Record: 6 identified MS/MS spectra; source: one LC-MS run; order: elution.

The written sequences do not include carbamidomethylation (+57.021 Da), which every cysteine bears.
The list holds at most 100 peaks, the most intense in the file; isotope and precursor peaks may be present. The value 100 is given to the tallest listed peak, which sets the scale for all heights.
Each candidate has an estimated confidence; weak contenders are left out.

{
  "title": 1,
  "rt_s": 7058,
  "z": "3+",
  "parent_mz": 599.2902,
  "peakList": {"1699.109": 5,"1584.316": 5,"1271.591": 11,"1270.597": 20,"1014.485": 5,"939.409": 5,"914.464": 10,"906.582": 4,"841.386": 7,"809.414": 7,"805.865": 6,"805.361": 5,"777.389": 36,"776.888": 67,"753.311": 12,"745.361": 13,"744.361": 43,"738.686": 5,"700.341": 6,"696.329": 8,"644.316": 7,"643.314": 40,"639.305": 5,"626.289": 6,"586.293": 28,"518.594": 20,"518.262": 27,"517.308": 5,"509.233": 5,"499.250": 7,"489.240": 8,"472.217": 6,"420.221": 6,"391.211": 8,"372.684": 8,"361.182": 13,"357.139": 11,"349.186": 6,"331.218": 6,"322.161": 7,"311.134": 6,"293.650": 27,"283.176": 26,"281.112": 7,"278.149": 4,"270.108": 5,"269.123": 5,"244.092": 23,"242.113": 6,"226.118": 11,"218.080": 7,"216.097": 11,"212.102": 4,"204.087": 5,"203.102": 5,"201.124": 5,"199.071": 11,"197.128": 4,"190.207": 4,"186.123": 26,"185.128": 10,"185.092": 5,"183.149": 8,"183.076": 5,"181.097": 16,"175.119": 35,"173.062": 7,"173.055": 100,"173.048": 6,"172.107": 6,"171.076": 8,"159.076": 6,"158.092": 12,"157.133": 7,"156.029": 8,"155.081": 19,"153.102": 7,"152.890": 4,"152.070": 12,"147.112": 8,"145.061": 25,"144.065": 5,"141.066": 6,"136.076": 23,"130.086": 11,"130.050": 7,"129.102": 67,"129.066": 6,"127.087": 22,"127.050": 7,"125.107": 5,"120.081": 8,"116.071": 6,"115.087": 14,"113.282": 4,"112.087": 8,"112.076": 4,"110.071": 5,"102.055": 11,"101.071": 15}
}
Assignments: 101.071 is Imm-Q | 102.055 is Imm-E | 112.087 is Imm-R-NH3 | 127.087 is internal PG-CO | 129.066 is internal GA | 141.066 is internal TG-H2O | 145.061 is a(2)+ | 155.081 is internal PG | 158.092 is y(1)-NH3+ | 159.076 is internal TG | 173.055 is b(2)+ | 175.119 is y(1)+ | 181.097 is y(3)++ | 186.123 is internal GK | 216.097 is a(3)+ | 226.118 is internal PQ | 242.113 is internal PGS | 244.092 is b(3)+ | 283.176 is internal PGK | 293.650 is y(5)++ | 322.161 is y(6)++ | 357.139 is internal PGSD | 361.182 is y(3)+ | 372.684 is y(7)++ | 420.221 is y(8)-H2O++ | 472.217 is y(4)-NH3+ | 489.240 is y(4)+ | 509.233 is b(6)-NH3+ | 518.262 is y(16)+++ | 518.594 is y(16)+++ iso1 | 586.293 is y(5)+ | 626.289 is y(6)-NH3+ | 643.314 is y(6)+ | 644.316 is y(6)+ iso1 | 744.361 is y(7)+ | 745.361 is y(7)+ iso1 | 776.888 is y(16)++ | 777.389 is y(16)++ iso1 | 914.464 is y(9)+ | 939.409 is b(11)+ | 1270.597 is y(13)+ | 1271.591 is y(13)+ iso1
Top hit: DGAPGKPGSDGITGPQGER
Assignment confidence: secure
Calculated mass: 1794.8497 Da
Precursor error: -0.5 ppm
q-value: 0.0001

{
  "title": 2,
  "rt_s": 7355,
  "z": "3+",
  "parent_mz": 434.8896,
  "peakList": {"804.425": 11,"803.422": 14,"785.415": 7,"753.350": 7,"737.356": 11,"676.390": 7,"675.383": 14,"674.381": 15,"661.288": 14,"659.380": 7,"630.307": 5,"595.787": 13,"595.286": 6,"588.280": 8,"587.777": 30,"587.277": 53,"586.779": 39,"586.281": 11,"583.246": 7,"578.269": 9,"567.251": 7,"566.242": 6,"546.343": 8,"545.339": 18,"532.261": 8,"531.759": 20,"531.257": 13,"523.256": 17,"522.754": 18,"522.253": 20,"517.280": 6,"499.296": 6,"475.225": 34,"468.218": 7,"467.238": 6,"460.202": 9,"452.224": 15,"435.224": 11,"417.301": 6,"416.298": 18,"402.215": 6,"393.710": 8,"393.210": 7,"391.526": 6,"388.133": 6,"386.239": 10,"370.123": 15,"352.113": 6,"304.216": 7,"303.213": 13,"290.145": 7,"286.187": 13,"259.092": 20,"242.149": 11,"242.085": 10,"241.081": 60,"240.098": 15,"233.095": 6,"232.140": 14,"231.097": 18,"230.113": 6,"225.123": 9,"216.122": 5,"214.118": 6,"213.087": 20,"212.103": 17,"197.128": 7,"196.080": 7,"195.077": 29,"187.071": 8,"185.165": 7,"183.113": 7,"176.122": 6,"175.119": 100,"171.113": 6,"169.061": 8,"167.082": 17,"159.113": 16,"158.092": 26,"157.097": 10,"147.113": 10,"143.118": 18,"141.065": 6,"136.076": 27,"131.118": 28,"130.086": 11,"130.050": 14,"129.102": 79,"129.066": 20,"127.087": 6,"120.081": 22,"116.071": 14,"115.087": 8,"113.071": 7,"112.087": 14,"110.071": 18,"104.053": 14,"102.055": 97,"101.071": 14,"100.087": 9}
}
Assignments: 101.071 is Imm-Q | 102.055 is Imm-E | 112.087 is Imm-R-NH3 | 158.092 is y(1)-NH3+ | 175.119 is y(1)+ | 176.122 is y(1)+ iso1 | 225.123 is b(2)-NH3+ | 242.149 is b(2)+ | 286.187 is y(2)-NH3+ | 303.213 is y(2)+ | 370.123 is internal EEE-H2O | 388.133 is internal EEE | 393.210 is y(6)-H2O++ | 402.215 is y(6)++ | 416.298 is y(3)+ | 417.301 is y(3)+ iso1 | 522.253 is y(8)-H2O++ | 522.754 is y(8)-H2O++ iso1 | 523.256 is y(8)-H2O++ iso2 | 531.257 is y(8)++ | 545.339 is y(4)+ | 546.343 is y(4)+ iso1 | 586.281 is y(9)-H2O++ | 586.779 is y(9)-NH3++ | 587.277 is y(9)-NH3++ iso1 | 587.777 is y(9)-NH3++ iso2 | 588.280 is y(9)-NH3++ iso3 | 595.286 is y(9)++ | 674.381 is y(5)+ | 785.415 is y(6)-H2O+ | 803.422 is y(6)+ | 804.425 is y(6)+ iso1
Top hit: IQEEEEELKR
Assignment confidence: secure
Calculated mass: 1301.6463 Da
Precursor error: +0.5 ppm
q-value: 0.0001

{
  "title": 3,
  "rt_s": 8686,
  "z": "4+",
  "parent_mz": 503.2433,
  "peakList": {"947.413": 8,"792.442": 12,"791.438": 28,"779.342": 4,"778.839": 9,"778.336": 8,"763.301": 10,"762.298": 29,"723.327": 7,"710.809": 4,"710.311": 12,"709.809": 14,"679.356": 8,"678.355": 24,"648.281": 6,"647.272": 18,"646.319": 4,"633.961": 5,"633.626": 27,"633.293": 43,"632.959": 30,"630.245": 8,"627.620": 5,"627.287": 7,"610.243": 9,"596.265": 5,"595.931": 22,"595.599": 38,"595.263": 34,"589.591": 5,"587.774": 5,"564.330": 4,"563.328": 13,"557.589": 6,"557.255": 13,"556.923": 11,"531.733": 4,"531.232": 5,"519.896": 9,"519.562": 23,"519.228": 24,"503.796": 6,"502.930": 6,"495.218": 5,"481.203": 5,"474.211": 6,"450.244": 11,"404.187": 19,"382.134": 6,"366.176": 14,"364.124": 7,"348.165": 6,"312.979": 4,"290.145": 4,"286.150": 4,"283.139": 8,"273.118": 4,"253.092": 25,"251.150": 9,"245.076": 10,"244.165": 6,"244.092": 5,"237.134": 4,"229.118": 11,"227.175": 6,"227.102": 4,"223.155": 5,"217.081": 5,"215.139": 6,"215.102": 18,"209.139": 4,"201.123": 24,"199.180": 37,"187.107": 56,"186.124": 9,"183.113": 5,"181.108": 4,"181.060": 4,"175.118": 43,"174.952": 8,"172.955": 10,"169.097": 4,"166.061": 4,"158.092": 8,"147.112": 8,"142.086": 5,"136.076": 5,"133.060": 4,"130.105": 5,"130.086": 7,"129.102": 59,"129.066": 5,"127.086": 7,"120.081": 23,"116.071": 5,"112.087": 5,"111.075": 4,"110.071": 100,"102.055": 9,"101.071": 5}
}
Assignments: 101.071 is Imm-Q | 102.055 is Imm-E | 110.071 is Imm-H | 111.075 is Imm-H iso1 | 112.087 is Imm-R-NH3 | 158.092 is y(1)-NH3+ | 175.118 is y(1)+ | 199.180 is a(2)+ | 227.175 is b(2)+ | 273.118 is y(2)-NH3+ | 290.145 is y(2)+ | 364.124 is internal HDE-H2O | 366.176 is internal DLH | 382.134 is internal HDE | 404.187 is y(3)+ | 474.211 is y(8)++ | 481.203 is internal DLHD | 495.218 is internal LHDE | 519.228 is y(13)+++ | 519.562 is y(13)+++ iso1 | 519.896 is y(13)+++ iso2 | 531.232 is y(9)++ | 531.733 is y(9)++ iso1 | 556.923 is y(14)+++ | 557.255 is y(14)+++ iso1 | 557.589 is y(14)+++ iso2 | 587.774 is y(10)++ | 595.263 is y(15)+++ | 595.599 is y(15)+++ iso1 | 595.931 is y(15)+++ iso2 | 596.265 is y(15)+++ iso3 | 630.245 is y(5)-NH3+ | 632.959 is y(16)+++ | 633.293 is y(16)+++ iso1 | 633.626 is y(16)+++ iso2 | 633.961 is y(16)+++ iso3 | 647.272 is y(5)+ | 648.281 is y(5)+ iso1 | 709.809 is y(12)++ | 710.311 is y(12)++ iso1 | 710.809 is y(12)++ iso2 | 762.298 is y(6)+ | 763.301 is y(6)+ iso1 | 778.336 is y(13)++ | 778.839 is y(13)++ iso1 | 779.342 is y(13)++ iso2 | 947.413 is y(8)+
Top hit: IIDLHDEINGKDQDNDR
Assignment confidence: secure
Calculated mass: 2008.9450 Da
Precursor error: -0.5 ppm
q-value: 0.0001
Apparently also in the isolation window: DVLDIFQR, 2+, precursor 503.27. Ions: 215.102 is b(2)+ | 450.244 is y(3)+ | 563.328 is y(4)+ | 678.355 is y(5)+ | 791.438 is y(6)+

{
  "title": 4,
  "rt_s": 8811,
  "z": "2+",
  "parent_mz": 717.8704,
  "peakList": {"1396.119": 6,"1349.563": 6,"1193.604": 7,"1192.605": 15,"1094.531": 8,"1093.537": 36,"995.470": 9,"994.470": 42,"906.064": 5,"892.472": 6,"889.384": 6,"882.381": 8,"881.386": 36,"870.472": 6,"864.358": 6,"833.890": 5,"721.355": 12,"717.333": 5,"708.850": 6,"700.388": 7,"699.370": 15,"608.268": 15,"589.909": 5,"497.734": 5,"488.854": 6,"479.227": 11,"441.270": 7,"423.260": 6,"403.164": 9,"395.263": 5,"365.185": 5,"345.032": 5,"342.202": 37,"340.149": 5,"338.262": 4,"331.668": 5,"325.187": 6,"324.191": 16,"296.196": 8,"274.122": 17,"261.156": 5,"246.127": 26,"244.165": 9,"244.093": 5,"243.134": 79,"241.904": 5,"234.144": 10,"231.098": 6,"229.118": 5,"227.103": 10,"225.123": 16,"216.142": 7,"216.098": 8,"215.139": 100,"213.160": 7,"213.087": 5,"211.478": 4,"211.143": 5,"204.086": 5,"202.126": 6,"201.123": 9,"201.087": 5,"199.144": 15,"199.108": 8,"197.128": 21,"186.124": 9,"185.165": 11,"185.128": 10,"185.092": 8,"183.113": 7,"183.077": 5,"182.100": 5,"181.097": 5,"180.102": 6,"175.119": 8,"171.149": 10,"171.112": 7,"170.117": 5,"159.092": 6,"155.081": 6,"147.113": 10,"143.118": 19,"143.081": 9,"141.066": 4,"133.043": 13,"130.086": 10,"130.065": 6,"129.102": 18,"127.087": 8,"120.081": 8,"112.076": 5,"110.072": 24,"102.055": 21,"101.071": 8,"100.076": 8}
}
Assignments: 102.055 is a(1)+ | 129.102 is y(1)-H2O+ | 130.086 is y(1)-NH3+ | 133.043 is Imm-C(cam) | 147.113 is y(1)+ | 171.149 is internal VV-CO | 185.165 is internal LV-CO | 199.144 is internal VV | 213.160 is internal LV | 215.139 is a(2)+ | 216.098 is internal EN-CO | 216.142 is a(2)+ iso1 | 225.123 is b(2)-H2O+ | 234.144 is y(2)+ | 243.134 is b(2)+ | 244.093 is internal EN | 246.127 is internal LC-CO | 274.122 is internal LC | 324.191 is b(3)-H2O+ | 342.202 is b(3)+ | 365.185 is y(3)+ | 403.164 is internal CIE | 423.260 is b(4)-H2O+ | 441.270 is b(4)+ | 479.227 is y(4)+ | 497.734 is y(8)++ | 608.268 is y(5)+ | 721.355 is y(6)+ | 864.358 is y(7)-NH3+ | 881.386 is y(7)+ | 882.381 is y(7)+ iso1 | 994.470 is y(8)+ | 995.470 is y(8)+ iso1 | 1093.537 is y(9)+ | 1094.531 is y(9)+ iso1 | 1192.605 is y(10)+ | 1193.604 is y(10)+ iso1
Top hit: ELVVLCIENMSK
Assignment confidence: secure
Calculated mass: 1433.7258 Da
Precursor error: +0.3 ppm
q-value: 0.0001
Species: Brugia malayi

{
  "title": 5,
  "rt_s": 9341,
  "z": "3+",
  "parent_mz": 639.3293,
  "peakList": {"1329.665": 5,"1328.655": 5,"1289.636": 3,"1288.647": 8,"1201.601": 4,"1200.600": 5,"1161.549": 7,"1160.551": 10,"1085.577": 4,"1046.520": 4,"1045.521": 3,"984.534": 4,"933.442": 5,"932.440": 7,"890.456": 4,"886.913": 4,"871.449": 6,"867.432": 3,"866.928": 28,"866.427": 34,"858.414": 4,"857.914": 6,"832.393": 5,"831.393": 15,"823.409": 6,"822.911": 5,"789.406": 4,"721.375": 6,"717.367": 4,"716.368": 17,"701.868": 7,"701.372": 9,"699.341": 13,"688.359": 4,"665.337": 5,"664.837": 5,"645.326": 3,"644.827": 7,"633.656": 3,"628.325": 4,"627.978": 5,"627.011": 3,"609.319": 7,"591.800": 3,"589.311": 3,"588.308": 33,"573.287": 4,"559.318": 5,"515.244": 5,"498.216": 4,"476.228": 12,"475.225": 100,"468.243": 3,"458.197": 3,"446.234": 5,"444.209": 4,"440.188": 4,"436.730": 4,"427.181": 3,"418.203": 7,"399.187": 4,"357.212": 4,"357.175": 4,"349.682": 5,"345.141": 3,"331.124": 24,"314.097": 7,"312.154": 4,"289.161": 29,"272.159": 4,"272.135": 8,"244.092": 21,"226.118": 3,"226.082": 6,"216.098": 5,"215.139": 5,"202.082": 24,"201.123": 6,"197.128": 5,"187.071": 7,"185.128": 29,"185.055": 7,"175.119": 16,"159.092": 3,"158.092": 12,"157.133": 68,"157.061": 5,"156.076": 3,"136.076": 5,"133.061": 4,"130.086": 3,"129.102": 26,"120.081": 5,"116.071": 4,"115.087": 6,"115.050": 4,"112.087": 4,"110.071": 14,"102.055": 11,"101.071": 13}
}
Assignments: 101.071 is Imm-Q | 102.055 is Imm-E | 112.087 is Imm-R-NH3 | 115.050 is internal GG | 157.133 is a(2)+ | 158.092 is y(1)-NH3+ | 175.119 is y(1)+ | 185.128 is b(2)+ | 187.071 is internal GE | 197.128 is internal LT-H2O | 201.123 is internal LS | 202.082 is internal SN | 215.139 is internal LT | 216.098 is internal NE-CO | 226.082 is internal NE-H2O | 244.092 is internal NE | 272.135 is y(3)-NH3+ | 272.159 is b(3)+ | 289.161 is y(3)+ | 331.124 is internal SNE | 345.141 is internal TDQ | 349.682 is y(7)-H2O++ | 357.175 is internal NEI | 357.212 is internal IKD | 418.203 is y(4)+ | 444.209 is internal LSNE | 458.197 is y(5)-NH3+ | 475.225 is y(5)+ | 476.228 is y(5)+ iso1 | 498.216 is b(5)-NH3+ | 515.244 is b(5)+ | 588.308 is y(6)+ | 589.311 is y(6)+ iso1 | 591.800 is b(11)-H2O++ | 628.325 is b(6)+ | 633.656 is parent-NH3+++ | 644.827 is y(12)++ | 645.326 is y(12)++ iso1 | 664.837 is b(12)++ | 665.337 is b(12)++ iso1 | 699.341 is y(7)-NH3+ | 701.372 is y(13)++ | 701.868 is y(13)++ iso1 | 716.368 is y(7)+ | 717.367 is y(7)+ iso1 | 721.375 is b(13)++ | 822.911 is y(15)++ | 823.409 is y(15)++ iso1 | 831.393 is y(8)+ | 832.393 is y(8)+ iso1 | 857.914 is y(16)-NH3++ | 858.414 is y(16)-NH3++ iso1 | 866.427 is y(16)++ | 866.928 is y(16)++ iso1 | 867.432 is y(16)++ iso2 | 871.449 is b(8)+ | 932.440 is y(9)+ | 933.442 is y(9)+ iso1 | 984.534 is b(9)+ | 1045.521 is y(10)+ | 1046.520 is y(10)+ iso1 | 1085.577 is b(10)+ | 1160.551 is y(11)+ | 1161.549 is y(11)+ iso1 | 1200.600 is b(11)+ | 1201.601 is b(11)+ iso1 | 1288.647 is y(12)+ | 1328.655 is b(12)+ | 1329.665 is b(12)+ iso1
Top hit: ALSNEIKDLTDQLGEGGR
Assignment confidence: secure
Calculated mass: 1914.9647 Da
Precursor error: +0.7 ppm
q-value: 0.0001

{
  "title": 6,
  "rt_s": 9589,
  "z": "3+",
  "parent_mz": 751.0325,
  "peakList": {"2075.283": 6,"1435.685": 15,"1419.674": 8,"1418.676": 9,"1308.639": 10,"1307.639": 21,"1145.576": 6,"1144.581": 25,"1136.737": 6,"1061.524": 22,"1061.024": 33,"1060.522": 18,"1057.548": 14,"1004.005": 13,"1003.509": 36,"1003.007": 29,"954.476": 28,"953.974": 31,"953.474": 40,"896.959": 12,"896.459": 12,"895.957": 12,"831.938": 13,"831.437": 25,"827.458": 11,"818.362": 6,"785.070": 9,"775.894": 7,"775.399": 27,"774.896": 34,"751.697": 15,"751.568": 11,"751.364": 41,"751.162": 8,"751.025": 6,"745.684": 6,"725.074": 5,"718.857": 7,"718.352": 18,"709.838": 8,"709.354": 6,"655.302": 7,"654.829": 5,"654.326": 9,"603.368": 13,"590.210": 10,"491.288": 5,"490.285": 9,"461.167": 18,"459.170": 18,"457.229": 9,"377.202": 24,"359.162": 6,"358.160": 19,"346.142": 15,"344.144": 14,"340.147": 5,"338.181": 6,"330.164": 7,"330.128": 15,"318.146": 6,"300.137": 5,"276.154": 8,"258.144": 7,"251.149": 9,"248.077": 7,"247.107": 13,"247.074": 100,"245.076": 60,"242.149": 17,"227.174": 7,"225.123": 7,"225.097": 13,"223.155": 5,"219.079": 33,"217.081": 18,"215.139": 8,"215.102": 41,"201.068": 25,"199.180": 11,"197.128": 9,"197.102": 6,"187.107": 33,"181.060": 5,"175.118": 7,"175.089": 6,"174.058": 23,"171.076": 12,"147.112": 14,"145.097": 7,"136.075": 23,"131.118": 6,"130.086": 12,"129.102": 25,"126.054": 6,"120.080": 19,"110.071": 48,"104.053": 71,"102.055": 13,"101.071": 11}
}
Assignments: 101.071 is Imm-Q | 102.055 is Imm-E | 104.053 is Imm-M | 110.071 is Imm-H | 129.102 is y(1)-H2O+ | 130.086 is y(1)-NH3+ | 136.075 is Imm-Y | 147.112 is y(1)+ | 187.107 is internal DV-CO | 197.102 is internal SH-CO | 197.128 is internal IT-H2O | 199.180 is internal II-CO | 215.102 is internal DV | 215.139 is internal IT | 217.081 is internal ES | 219.079 is a(2)+ | 223.155 is internal HL-CO | 225.097 is internal SH | 227.174 is internal II | 242.149 is internal IQ | 245.076 is internal DE | 247.074 is b(2)+ | 248.077 is b(2)+ iso1 | 251.149 is internal HL | 258.144 is y(2)-H2O+ | 276.154 is y(2)+ | 318.146 is a(3)+ | 330.128 is internal DVD | 338.181 is internal SHL | 340.147 is internal DEI-H2O | 344.144 is internal VDE | 346.142 is b(3)+ | 358.160 is internal DEI | 359.162 is internal DEI iso1 | 377.202 is y(3)+ | 457.229 is internal VDEI | 459.170 is internal DVDE | 461.167 is b(4)+ | 490.285 is y(4)+ | 491.288 is y(4)+ iso1 | 590.210 is b(5)+ | 603.368 is y(5)+ | 654.326 is y(11)++ | 654.829 is y(11)++ iso1 | 709.354 is y(12)-H2O++ | 709.838 is y(12)-NH3++ | 718.352 is y(12)++ | 718.857 is y(12)++ iso1 | 751.025 is parent+++ | 774.896 is y(13)++ | 775.399 is y(13)++ iso1 | 775.894 is y(13)++ iso2 | 827.458 is y(7)+ | 831.437 is y(14)++ | 831.938 is y(14)++ iso1 | 895.957 is y(15)++ | 896.459 is y(15)++ iso1 | 896.959 is y(15)++ iso2 | 953.474 is y(16)++ | 953.974 is y(16)++ iso1 | 954.476 is y(16)++ iso2 | 1003.007 is y(17)++ | 1003.509 is y(17)++ iso1 | 1004.005 is y(17)++ iso2 | 1057.548 is y(9)+ | 1060.522 is y(18)++ | 1061.024 is y(18)++ iso1 | 1061.524 is y(18)++ iso2 | 1144.581 is y(10)+ | 1145.576 is y(10)+ iso1 | 1307.639 is y(11)+ | 1308.639 is y(11)+ iso1 | 1418.676 is y(12)-NH3+ | 1419.674 is y(12)-NH3+ iso1
Top hit: MDVDEIIQYSTESHLITEK
Assignment confidence: secure
Calculated mass: 2250.0726 Da
Precursor error: +1.4 ppm
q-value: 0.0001
Species: Brugia malayi

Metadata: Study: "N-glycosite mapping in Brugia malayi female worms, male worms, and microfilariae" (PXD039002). The origin of the sample is Brugia malayi. The sample: material: whole worms; time: adult male; treatment: PNGase F deglycosylation in 18O water; extract: total tryptic peptides (no enrichment). Proteins were proteolysed with trypsin. Acquisition was done on Q Exactive.